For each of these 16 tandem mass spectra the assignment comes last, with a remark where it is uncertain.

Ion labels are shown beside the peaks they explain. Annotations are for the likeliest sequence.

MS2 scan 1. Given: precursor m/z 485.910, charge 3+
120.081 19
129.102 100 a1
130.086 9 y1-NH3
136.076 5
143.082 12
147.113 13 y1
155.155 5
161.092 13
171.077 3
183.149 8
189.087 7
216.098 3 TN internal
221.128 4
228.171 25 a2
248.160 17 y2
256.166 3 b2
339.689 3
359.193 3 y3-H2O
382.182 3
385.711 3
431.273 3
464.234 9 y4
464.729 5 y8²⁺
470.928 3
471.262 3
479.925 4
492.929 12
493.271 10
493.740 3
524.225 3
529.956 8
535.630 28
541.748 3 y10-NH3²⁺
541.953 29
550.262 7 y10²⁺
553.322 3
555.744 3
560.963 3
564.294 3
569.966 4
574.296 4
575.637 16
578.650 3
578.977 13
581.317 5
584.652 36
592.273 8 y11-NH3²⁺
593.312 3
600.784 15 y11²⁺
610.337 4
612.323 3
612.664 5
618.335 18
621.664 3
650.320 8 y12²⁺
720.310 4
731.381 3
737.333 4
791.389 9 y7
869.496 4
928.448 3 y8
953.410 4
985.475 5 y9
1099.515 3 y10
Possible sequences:
- (+57.02)-VVTNGHNNVSETK (probable, 85%)
Formula: C59H98N20O23 | Theoretical neutral mass: 1454.7114 Da | Protein match: RNA helicase (LOC113501367, A0A7E5WDN9) | Residues whose order the peaks leave open: N7-V9, S10-E11

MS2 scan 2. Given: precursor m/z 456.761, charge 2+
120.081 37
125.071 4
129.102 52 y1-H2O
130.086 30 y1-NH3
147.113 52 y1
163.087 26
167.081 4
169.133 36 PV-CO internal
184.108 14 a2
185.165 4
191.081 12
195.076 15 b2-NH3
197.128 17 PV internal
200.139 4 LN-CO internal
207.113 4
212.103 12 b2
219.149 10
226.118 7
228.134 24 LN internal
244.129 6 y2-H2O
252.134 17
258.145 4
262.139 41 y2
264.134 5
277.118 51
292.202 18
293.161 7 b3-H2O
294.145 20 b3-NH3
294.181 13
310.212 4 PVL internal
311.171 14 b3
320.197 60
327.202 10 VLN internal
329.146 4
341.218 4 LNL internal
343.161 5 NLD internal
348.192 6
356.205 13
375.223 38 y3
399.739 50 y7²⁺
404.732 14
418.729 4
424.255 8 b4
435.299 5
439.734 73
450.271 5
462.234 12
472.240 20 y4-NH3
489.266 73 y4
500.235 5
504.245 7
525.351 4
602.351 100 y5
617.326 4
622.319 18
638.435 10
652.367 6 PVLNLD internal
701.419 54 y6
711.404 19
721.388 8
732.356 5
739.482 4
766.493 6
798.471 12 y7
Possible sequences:
- NPVLNLDK (secure, 99%)
Formula: C40H69N11O13 | Theoretical neutral mass: 911.5076 Da | Protein match: Large ribosomal subunit protein uL15 (LOC113508582, A0A7E5X521) | Cleavage: one end was not made by the enzyme | Residues whose order the peaks leave open: none

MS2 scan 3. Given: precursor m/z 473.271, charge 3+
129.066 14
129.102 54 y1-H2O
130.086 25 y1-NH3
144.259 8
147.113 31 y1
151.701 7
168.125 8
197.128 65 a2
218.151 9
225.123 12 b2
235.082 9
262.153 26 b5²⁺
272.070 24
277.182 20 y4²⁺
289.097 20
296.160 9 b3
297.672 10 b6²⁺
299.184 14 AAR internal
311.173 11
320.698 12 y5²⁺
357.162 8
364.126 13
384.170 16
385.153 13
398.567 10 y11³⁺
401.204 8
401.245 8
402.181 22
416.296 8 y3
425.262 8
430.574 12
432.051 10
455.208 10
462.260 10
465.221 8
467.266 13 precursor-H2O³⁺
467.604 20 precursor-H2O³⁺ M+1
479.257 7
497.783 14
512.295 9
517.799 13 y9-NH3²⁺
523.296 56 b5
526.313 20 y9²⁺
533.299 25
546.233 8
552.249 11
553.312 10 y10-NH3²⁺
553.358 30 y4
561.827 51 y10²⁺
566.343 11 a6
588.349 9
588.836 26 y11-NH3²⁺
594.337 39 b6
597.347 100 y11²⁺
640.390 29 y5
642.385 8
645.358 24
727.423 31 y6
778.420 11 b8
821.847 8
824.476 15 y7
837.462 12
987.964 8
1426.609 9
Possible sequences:
- (-18.01)-ELAARAPSSHRLK (favoured, 75%)

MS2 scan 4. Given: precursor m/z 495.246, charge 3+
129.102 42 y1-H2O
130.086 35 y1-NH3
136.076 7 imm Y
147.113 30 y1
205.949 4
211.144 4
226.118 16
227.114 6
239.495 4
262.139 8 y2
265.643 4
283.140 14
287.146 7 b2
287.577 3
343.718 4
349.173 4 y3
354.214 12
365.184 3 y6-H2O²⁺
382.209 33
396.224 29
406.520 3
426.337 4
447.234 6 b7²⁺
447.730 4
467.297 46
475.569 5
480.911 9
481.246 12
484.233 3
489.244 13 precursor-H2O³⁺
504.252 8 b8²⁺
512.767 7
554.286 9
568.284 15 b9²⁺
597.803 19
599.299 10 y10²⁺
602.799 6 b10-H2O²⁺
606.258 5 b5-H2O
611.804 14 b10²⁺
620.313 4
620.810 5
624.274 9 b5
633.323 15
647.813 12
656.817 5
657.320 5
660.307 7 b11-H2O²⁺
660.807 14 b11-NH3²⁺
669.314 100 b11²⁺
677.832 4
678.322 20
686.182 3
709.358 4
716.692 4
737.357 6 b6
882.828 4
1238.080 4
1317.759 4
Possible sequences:
- (+43.01)-SRYSSIRNQSDK (favoured, 75%)

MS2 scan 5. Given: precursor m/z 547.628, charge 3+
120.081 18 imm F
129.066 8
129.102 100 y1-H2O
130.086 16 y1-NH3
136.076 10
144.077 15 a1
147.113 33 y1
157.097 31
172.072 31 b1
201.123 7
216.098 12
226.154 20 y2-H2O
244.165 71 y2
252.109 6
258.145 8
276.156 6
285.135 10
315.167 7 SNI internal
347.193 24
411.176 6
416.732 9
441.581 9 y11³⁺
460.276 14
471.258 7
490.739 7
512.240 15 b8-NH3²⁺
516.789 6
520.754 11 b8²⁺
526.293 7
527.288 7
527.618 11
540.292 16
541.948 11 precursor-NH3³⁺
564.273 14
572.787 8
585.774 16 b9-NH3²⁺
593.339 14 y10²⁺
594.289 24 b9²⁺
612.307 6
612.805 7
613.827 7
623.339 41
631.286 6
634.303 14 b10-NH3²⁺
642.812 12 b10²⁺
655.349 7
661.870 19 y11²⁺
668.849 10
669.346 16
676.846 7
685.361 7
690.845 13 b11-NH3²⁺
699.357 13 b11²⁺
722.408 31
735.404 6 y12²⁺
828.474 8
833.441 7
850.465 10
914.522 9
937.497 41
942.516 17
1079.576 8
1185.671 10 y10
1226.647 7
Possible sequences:
- (+43.01)-QFHNSNIRFPLPK (probable, 90%)
Formula: C75H113N23O19 | Theoretical neutral mass: 1639.8583 Da | Protein match: 60S ribosomal protein L18a (LOC113498267, A0A7E5W0B5) | Residues whose order the peaks leave open: N4-R8

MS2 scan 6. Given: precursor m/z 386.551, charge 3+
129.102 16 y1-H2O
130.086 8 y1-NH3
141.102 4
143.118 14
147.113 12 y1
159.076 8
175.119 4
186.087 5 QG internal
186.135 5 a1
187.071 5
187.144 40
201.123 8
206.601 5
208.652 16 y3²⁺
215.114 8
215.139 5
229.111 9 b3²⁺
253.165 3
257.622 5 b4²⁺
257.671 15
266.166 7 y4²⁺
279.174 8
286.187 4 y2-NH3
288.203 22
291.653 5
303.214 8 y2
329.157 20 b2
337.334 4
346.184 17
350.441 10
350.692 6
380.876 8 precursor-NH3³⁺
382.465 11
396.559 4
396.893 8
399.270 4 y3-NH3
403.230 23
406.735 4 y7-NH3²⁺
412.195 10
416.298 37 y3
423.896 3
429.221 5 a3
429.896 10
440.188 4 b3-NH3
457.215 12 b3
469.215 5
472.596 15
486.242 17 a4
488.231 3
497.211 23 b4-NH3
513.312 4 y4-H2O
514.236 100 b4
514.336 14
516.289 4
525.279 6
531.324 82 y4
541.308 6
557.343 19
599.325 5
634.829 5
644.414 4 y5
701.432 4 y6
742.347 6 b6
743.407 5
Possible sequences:
- (+57.02)-RDQGIDIRK (favoured, 70%)

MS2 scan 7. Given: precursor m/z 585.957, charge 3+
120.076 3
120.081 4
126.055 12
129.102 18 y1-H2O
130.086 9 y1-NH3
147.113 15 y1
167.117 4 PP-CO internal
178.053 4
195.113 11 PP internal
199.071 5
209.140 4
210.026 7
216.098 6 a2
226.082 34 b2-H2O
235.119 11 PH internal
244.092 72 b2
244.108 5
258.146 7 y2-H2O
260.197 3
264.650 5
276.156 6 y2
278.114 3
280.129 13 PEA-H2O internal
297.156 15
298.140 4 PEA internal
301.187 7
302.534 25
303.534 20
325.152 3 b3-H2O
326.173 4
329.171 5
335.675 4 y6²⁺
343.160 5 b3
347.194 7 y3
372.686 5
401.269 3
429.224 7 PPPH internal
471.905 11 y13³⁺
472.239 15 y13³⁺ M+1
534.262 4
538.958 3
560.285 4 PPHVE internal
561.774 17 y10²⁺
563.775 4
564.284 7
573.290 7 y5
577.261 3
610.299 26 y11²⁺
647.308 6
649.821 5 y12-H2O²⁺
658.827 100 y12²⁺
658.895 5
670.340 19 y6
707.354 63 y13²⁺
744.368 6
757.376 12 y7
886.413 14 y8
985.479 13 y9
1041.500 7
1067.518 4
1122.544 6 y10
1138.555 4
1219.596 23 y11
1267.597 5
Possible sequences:
- ENVPPPHVESPPEAEK (secure, 99%)
Formula: C77H118N20O27 | Theoretical neutral mass: 1754.8475 Da | Protein match: Ice-structuring glycoprotein-like isoform X1 (LOC113507722, A0A7E5WZZ1) | Cleavage: one end was not made by the enzyme | Residues whose order the peaks leave open: E1-N2, P12-E13

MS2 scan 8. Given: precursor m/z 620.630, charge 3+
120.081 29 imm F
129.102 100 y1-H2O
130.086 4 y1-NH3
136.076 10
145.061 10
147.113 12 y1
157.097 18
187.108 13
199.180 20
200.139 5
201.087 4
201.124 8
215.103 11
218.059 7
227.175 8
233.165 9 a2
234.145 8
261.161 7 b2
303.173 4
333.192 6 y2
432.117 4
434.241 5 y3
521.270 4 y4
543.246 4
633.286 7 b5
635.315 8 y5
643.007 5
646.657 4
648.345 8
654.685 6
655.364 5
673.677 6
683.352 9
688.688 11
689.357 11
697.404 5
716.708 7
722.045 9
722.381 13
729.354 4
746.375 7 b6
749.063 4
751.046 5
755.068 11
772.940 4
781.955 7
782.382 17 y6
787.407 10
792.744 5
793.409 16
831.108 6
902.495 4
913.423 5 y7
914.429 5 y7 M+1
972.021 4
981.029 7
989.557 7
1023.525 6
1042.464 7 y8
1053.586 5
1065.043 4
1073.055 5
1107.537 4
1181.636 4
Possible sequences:
- FLEENLAEMFNSTWK at M+1 (secure, 99%)
Formula: C85H123N19O26S | Theoretical neutral mass: 1857.8607 Da | Protein match: Uncharacterized protein LOC113502290 isoform X1 (LOC113502290, A0A7E5WHH4) | Residues whose order the peaks leave open: F1-L2, E3-N5

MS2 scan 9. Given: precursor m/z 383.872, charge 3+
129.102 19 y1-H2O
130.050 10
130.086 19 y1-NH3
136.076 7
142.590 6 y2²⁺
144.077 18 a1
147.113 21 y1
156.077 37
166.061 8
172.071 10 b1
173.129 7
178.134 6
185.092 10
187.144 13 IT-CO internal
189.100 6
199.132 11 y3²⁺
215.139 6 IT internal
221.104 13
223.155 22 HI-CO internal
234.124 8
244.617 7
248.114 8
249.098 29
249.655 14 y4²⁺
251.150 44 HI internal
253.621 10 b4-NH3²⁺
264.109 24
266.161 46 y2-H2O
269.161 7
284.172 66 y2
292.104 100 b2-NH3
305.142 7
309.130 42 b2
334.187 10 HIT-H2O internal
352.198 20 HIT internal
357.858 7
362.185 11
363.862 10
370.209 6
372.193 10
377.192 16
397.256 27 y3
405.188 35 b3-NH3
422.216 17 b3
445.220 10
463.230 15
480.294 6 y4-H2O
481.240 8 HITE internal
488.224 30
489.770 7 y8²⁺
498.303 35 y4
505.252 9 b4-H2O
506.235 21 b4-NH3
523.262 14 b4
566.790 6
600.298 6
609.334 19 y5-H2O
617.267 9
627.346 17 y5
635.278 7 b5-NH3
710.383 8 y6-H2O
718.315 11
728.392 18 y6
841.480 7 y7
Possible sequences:
- (+43.01)-QHITETLHK (probable, 85%)
Formula: C49H80N16O16 | Theoretical neutral mass: 1148.5938 Da | Protein match: Uncharacterized protein LOC113494730 (LOC113494730, A0A7E5VL01) | Residues whose order the peaks leave open: none

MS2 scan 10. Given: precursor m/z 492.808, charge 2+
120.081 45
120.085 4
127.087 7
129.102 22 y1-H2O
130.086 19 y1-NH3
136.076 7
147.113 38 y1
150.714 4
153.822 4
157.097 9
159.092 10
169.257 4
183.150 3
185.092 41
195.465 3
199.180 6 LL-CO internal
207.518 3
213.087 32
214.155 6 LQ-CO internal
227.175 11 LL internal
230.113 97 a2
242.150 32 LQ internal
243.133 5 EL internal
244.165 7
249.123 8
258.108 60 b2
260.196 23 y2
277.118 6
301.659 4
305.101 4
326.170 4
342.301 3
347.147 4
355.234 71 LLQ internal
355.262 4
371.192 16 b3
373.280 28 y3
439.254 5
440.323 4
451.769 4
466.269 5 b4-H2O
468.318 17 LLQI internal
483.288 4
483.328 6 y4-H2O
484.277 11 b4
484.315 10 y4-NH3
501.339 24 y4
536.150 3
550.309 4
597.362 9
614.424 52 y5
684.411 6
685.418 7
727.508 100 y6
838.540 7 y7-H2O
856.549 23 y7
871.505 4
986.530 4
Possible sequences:
- (+57.02)-AELLQILK (probable, 85%)
Formula: C45H81N11O13 | Theoretical neutral mass: 983.6015 Da | Protein match: RuvB-like helicase (LOC113495045, A0A7E5VM91) | Residues whose order the peaks leave open: none

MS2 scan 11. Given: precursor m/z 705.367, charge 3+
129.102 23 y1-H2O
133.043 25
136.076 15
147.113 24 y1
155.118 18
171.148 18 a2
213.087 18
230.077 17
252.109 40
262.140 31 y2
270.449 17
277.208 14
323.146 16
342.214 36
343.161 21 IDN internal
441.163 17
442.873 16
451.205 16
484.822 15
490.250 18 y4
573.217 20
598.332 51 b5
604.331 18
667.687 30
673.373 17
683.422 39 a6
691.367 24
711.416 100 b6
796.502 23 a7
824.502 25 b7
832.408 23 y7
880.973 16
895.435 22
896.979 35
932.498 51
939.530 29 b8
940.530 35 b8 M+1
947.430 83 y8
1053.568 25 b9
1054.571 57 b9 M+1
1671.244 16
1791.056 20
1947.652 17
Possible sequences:
- VVRDQIIDNLDDNLDIDK at M+1 (secure, 99%)
Formula: C89H149N25O34 | Theoretical neutral mass: 2112.0699 Da | Protein match: Leucine-rich repeat-containing protein DDB_G0290503 isoform X1 (LOC113509037, A0A7E5X4E8) | Residues whose order the peaks leave open: V1-Q5, D12-L14, D15-I16

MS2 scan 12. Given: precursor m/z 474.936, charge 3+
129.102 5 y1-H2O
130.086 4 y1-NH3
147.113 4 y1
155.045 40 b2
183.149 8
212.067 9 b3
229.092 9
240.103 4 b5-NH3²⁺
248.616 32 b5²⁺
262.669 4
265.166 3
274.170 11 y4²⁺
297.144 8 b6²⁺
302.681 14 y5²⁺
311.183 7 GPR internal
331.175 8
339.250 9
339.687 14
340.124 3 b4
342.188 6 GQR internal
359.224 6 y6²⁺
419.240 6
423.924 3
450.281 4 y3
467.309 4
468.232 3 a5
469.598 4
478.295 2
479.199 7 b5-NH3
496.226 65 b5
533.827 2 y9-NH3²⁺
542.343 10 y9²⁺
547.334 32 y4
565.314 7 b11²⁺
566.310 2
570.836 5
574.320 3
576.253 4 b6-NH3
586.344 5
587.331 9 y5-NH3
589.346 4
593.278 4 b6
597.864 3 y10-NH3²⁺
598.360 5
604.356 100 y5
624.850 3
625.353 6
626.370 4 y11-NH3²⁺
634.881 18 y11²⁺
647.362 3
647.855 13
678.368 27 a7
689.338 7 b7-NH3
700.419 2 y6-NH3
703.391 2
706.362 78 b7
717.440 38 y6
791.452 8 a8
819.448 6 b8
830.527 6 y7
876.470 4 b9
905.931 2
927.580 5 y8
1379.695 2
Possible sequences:
- GN(-17.03)GQRPLLGPRFK (uncertain, 60%)
- GNGQ(-17.03)RPLLGPRFK (outside chance, 10%)
These differ only in where the modification sits.

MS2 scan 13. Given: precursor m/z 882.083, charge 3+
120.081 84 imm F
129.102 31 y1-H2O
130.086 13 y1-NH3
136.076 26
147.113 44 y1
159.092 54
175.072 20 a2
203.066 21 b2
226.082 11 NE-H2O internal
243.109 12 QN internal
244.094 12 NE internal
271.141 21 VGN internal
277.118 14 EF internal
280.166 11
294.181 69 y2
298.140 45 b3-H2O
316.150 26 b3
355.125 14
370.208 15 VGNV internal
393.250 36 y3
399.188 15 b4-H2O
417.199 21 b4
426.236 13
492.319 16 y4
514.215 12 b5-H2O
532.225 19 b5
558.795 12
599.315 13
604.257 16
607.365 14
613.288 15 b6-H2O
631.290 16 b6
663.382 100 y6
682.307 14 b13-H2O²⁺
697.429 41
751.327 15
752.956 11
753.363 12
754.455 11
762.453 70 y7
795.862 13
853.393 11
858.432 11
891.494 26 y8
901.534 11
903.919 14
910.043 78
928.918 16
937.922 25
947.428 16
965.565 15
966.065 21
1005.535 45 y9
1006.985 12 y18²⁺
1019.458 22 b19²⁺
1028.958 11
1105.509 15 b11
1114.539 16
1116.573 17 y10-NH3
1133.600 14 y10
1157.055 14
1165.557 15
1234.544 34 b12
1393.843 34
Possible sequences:
- DSLTDVSKN(+0.98)GSEFEQNEVGNVVFK at M+1 (probable, 90%)
Formula: C113H175N29O44 | Theoretical neutral mass: 2642.2348 Da | Protein match: Kinesin-like protein KIF20B isoform X1 (LOC113499871, A0A7E5W7P1) | Residues whose order the peaks leave open: D1-S2, S7-S11, F13-E14

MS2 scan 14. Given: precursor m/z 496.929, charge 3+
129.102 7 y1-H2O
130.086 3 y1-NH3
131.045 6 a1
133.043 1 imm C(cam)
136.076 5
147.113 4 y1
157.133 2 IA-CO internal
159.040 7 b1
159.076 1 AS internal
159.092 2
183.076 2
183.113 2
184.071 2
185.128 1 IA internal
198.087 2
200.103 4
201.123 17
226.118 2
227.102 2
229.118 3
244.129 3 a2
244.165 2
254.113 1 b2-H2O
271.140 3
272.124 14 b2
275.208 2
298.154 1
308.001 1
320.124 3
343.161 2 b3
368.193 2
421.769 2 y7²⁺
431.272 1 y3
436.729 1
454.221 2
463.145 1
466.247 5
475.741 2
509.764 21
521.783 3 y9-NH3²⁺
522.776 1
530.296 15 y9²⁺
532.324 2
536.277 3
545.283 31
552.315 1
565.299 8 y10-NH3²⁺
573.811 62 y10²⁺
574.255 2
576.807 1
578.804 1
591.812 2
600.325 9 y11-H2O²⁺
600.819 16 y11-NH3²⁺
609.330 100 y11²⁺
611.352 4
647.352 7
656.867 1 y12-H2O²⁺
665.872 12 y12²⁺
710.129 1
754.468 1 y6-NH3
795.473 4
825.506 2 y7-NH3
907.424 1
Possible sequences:
- (+43.01)-DIASGC(+57.02)AALRRQK (probable, 85%)
Formula: C59H105N23O20S | Theoretical neutral mass: 1487.7627 Da | Protein match: Uncharacterized protein LOC113501504 isoform X1 (LOC113501504, A0A7E5WE84) | Residues whose order the peaks leave open: G5-C6, A7-R10, R11-Q12

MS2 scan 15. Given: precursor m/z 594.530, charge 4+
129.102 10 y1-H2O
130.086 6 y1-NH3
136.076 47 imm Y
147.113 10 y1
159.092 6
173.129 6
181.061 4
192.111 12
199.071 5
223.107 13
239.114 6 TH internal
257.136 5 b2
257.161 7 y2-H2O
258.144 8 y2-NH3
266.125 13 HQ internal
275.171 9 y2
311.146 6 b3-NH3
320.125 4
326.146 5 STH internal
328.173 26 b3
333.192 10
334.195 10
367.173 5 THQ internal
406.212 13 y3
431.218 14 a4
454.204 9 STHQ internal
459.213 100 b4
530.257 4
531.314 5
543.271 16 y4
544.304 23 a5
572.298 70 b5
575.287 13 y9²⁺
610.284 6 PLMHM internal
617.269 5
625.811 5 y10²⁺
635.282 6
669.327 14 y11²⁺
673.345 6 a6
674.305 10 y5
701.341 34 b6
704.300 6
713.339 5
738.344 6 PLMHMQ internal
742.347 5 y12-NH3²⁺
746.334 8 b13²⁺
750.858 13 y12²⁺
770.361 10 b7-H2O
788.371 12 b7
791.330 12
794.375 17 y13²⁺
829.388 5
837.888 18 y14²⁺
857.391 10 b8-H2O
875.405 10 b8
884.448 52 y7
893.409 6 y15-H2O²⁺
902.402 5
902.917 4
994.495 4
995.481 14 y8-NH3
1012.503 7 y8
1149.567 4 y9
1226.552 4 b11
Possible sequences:
- (+43.01)-GRAMIESSYSTHQPLMHMQK (probable, 85%)
Formula: C99H159N31O31S3 | Theoretical neutral mass: 2374.0980 Da | Protein match: Cytokine-like nuclear factor N-PAC (LOC113502935, A0A7E5WIG1) | Residues whose order the peaks leave open: G1-R2, P14-L15

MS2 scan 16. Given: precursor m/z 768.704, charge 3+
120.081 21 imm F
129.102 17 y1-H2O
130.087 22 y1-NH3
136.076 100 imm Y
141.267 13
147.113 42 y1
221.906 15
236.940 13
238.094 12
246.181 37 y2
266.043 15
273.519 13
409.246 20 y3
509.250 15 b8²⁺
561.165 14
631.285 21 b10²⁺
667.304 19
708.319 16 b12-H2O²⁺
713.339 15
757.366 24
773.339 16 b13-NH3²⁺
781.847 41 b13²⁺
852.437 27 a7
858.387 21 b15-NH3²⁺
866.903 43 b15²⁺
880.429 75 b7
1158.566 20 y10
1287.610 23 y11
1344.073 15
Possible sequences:
- (+43.01)-REAGYFLHEDATELGYYVK (uncertain, 55%)

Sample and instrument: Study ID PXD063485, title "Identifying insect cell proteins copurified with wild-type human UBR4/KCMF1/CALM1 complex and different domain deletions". The sample comes from Trichoplusia ni. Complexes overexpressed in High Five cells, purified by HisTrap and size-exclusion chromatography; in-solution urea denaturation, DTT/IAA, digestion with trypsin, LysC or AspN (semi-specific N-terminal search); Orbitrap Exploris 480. enzyme=trypsin. Fragment spectra were generated by HCD and measured on Orbitrap Exploris 480.